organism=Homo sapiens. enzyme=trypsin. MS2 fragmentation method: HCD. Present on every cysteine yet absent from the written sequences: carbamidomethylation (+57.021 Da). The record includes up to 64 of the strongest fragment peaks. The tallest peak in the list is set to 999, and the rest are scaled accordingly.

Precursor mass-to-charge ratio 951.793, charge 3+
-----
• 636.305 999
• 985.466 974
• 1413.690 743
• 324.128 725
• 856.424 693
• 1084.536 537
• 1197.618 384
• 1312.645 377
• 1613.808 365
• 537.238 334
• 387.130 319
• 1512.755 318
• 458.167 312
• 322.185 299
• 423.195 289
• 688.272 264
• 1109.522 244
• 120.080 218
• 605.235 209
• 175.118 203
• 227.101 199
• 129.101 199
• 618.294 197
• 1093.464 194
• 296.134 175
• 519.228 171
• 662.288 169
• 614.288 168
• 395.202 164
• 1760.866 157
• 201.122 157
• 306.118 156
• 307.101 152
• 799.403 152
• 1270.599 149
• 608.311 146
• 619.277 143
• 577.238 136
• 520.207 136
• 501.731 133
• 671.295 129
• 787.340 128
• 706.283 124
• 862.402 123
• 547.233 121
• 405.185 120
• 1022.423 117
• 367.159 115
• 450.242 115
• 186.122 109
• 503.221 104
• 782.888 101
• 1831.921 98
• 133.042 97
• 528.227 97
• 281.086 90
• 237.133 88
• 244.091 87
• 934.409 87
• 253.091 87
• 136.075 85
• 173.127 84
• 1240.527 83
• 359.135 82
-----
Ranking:
- AN(+0.98)HVNVPECAFTVTDLVEGGKYEFR, 0.99
Chemical formula: C126H189N33O41S | Bond coverage: 19 of 24 | Protein: Titin (TTN, Q8WZ42) | Protein positions: 21250-21274 | Species: Homo sapiens
Interpreted peaks: [(120.08, "imm. F"), (133.04, "imm. C(cam)"), (136.08, "imm. Y"), (173.13, "int(TV-CO)"), (175.12, "y1"), (186.12, "int(GK)"), (201.12, "int(TV)"), (227.10, "int(PE)"), (237.13, "int(HV)"), (244.09, "int(EGG)"), (253.09, "int(N(+0.98)H)"), (296.13, "a3"), (306.12, "b3-H2O"), (307.10, "b3-NH3"), (322.19, "y2"), (324.13, "b3"), (387.13, "int(PEC)"), (395.20, "a4"), (405.19, "b4-H2O"), (423.20, "b4"), (450.24, "int(HVNV)"), (458.17, "int(PECA)"), (519.23, "b5-H2O"), (520.21, "b5-NH3"), (537.24, "b5"), (547.23, "b10²⁺"), (605.24, "int(PECAF)"), (608.31, "a6"), (614.29, "y4"), (618.29, "b6-H2O"), (619.28, "b6-NH3"), (636.31, "b6"), (662.29, "b12-H2O²⁺"), (671.30, "b12²⁺"), (706.28, "int(PECAFT)"), (799.40, "y6"), (856.42, "y7"), (862.40, "b8"), (985.47, "y8"), (1022.42, "b9"), (1084.54, "y9"), (1093.46, "b10"), (1109.52, "y19²⁺"), (1197.62, "y10"), (1240.53, "b11"), (1312.65, "y11"), (1413.69, "y12"), (1512.76, "y13"), (1613.81, "y14"), (1760.87, "y15"), (1831.92, "y16")]